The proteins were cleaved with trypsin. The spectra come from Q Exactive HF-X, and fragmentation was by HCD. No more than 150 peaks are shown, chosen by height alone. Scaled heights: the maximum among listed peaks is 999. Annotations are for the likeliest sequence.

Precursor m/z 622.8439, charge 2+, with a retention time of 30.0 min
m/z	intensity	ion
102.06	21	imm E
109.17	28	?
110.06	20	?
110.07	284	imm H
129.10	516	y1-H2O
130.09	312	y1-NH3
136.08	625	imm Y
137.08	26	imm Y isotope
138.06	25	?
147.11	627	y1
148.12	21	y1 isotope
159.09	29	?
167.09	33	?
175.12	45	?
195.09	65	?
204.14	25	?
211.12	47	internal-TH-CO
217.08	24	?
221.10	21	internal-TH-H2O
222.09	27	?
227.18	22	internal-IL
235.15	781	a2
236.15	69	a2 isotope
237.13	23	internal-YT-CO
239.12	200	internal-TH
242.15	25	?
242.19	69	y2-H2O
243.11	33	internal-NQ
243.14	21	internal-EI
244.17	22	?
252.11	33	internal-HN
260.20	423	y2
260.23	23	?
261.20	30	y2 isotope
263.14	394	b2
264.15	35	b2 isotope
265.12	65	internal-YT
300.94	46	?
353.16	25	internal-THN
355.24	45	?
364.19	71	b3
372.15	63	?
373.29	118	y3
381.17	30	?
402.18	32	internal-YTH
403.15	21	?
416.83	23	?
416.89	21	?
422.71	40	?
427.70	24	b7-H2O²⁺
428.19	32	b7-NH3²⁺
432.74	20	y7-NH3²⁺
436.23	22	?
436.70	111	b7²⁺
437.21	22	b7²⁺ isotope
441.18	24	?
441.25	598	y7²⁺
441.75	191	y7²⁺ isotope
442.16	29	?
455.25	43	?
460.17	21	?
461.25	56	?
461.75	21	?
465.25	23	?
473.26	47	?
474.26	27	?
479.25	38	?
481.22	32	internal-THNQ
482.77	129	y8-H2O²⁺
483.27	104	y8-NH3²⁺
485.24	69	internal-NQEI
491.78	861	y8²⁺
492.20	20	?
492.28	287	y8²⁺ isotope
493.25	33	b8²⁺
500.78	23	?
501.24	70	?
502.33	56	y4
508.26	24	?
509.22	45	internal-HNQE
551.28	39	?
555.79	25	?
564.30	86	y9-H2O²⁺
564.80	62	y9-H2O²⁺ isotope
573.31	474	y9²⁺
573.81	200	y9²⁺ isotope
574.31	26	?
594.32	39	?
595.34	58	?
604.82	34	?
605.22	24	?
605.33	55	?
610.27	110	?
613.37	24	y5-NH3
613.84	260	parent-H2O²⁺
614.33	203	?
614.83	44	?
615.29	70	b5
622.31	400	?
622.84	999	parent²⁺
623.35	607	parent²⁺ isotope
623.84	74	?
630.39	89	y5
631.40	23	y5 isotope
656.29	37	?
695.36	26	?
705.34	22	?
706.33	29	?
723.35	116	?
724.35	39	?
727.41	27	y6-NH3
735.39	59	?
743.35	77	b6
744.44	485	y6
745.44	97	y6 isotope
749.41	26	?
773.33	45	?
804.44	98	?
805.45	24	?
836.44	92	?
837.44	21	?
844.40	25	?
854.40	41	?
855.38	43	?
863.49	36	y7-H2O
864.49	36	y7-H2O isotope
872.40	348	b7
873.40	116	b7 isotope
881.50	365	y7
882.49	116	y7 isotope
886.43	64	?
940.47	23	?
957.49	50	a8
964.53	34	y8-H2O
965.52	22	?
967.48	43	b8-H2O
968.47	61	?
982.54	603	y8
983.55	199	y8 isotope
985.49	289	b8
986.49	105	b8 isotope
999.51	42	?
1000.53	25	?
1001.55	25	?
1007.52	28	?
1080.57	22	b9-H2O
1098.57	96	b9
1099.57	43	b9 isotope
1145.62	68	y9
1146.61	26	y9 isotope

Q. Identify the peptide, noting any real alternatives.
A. VYTHNQEILK [very high]